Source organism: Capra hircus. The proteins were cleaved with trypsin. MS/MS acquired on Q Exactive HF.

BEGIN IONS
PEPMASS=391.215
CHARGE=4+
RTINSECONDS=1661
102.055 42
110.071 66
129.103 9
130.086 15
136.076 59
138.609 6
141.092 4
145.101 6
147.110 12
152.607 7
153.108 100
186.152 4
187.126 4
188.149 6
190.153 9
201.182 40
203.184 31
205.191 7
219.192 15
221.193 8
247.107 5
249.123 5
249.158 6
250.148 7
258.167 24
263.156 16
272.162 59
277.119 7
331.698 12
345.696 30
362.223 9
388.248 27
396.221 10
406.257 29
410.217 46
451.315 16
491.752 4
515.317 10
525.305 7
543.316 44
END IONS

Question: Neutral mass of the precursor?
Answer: The calculation (m/z − 1.00728) × 4 returns 1560.831 Da.

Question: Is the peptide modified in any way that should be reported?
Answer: Yes, it is modified: an iTRAQ 8-plex tag on the N-terminus and an iTRAQ 8-plex tag on K7.

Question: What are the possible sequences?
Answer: (+304.21)-THFEYEK(+304.21) - 99%

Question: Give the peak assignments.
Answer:
102.055 E immonium
110.071 H immonium
136.076 Y immonium
249.123 internal FE-CO
263.156 b2-H2O²⁺
272.162 b2²⁺
277.119 internal FE
345.696 b3²⁺
406.257 b1
410.217 b4²⁺
451.315 y1
491.752 b5²⁺
515.317 a2
525.305 b2-H2O
543.316 b2

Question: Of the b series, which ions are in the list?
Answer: b1, b2, b3, b4 and b5.